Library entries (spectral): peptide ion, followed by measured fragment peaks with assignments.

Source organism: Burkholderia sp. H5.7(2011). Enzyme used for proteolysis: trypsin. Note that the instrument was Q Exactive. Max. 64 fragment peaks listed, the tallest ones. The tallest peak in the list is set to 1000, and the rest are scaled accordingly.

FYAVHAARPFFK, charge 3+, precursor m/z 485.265
103.055: 40
110.072: 310 = immonium H
120.081: 1000 = immonium F
129.103: 92 = y1-H2O
130.087: 66 = y1-NH3
136.076: 523 = immonium Y
143.118: 114 = int(AV-CO)
147.113: 78 = y1
157.134: 39
166.061: 26
169.134: 17
171.113: 29 = int(AV)
173.129: 34
175.120: 57
181.109: 19 = int(HA-CO)
185.128: 24
185.165: 16
200.139: 29
207.113: 40 = int(YA-CO)
209.104: 61 = int(HA)
220.109: 19
235.108: 84 = int(YA)
237.135: 51 = int(VH)
283.144: 330 = a2
290.161: 40
294.182: 38 = y2
299.183: 18 = int(AAR)
303.679: 17
308.172: 98 = int(AVH)
311.140: 79 = b2
360.200: 17
379.210: 24 = int(AVHA)
382.175: 33 = b3
400.223: 26
414.221: 18
423.225: 67
436.240: 18 = y11^3+
443.240: 20
478.267: 29
478.762: 45 = y8-NH3^2+
487.272: 459 = y8^2+
499.271: 19
508.266: 28
536.806: 75 = y9^2+
538.305: 40 = y4
570.338: 22
571.333: 16
572.326: 170 = y10^2+
590.313: 19
607.810: 22
608.324: 35
637.347: 25
653.857: 121 = y11^2+
680.362: 16
687.418: 18
694.407: 22 = y5
708.383: 45
765.443: 137 = y6
785.504: 19
819.455: 33 = y7-NH3
827.430: 19
836.479: 322 = y7
845.445: 24
973.538: 110 = y8
Chance of being right: 0.99

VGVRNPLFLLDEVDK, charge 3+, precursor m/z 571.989
120.080: 408 = immonium F
129.102: 123 = a2
147.112: 65 = y1
157.133: 73
233.164: 73
262.138: 65 = y2
298.186: 120
303.656: 119
303.691: 65
305.193: 100
354.728: 1000
361.206: 79 = y3
490.246: 83 = y4
526.308: 384 = b5
545.303: 116
605.273: 322 = y5
718.360: 453 = y6
736.437: 332 = b7
784.446: 80
831.448: 257 = y7
883.506: 199 = b8
978.505: 382 = y8
Chance of being right: 0.99